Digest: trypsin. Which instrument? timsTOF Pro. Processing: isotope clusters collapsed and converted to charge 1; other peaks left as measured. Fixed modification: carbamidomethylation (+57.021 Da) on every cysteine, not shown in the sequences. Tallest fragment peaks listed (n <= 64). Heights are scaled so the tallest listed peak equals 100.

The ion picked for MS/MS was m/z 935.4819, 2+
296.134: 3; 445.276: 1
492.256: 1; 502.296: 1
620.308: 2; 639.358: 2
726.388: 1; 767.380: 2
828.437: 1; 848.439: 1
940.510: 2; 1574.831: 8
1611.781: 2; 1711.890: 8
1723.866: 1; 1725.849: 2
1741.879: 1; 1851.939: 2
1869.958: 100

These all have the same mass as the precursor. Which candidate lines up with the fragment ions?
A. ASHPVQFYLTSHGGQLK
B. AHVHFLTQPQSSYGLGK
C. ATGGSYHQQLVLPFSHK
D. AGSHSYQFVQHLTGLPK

Answer: A
Matches (b and y ions) = 12 for A, 1 for B, 1 for C and 2 for D.

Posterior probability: 0.99
Marked peaks: 296.134 [b3] | 445.276 [y4] | 492.256 [b5] | 502.296 [y5] | 620.308 [b6] | 639.358 [y6] | 726.388 [y7] | 767.380 [b7] | 940.510 [y9] | 1574.831 [y14] | 1711.890 [y15] | 1723.866 [b16] | 1869.958 [precursor]